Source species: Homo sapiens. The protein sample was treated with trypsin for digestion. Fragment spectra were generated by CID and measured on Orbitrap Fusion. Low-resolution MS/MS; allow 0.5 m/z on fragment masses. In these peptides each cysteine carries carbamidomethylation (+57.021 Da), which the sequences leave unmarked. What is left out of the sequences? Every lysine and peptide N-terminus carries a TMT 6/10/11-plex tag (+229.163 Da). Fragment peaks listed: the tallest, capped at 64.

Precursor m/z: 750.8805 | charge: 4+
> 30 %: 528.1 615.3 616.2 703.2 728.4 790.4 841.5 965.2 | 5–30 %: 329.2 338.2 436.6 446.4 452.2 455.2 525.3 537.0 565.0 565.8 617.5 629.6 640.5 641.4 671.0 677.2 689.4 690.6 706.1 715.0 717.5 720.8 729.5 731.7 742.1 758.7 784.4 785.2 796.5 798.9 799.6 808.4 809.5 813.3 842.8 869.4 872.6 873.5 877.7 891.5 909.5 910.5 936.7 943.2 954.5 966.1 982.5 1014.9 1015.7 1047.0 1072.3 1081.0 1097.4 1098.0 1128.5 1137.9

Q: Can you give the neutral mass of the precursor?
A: Neutral mass = 4 × (m/z − 1.00728) = 2999.493 Da.

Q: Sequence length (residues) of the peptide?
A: 24 residues in total.

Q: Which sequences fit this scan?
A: {"VPVDPATYGQFYGGDSYIILYNYR": "99%"}

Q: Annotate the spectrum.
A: 329.2 is b1 | 338.2 is y2 | 452.2 is y3 | 525.3 is b3 | 615.3 is y4 | 616.2 is y4 isotope | 640.5 is b4 | 641.4 is b4 isotope | 717.5 is y12(2+) | 728.4 is y5 | 729.5 is y5 isotope | 784.4 is b12(2+) | 798.9 is y13(2+) | 808.4 is b6 | 841.5 is y6 | 872.6 is y14(2+) | 891.5 is b7-H2O | 909.5 is b7 | 910.5 is b7 isotope | 936.7 is y15(2+) | 954.5 is y7 | 965.2 is y16(2+) | 1014.9 is b17-H2O(2+) | 1047.0 is y17(2+) | 1097.4 is y18(2+)

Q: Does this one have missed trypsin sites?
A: Zero.

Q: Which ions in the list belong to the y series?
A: y2, y3, y4, y5, y6, y7, y12, y13, y14, y15, y16, y17 and y18.

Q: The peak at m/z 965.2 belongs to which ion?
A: For m/z 965.2, the assignment is y16(2+): the last 16 residues (GQFYGGDSYIILYNYR), charge 2+.

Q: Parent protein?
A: Gelsolin (GSN, P06396), residues 458 to 481 (other genes whose proteins hold it: 1).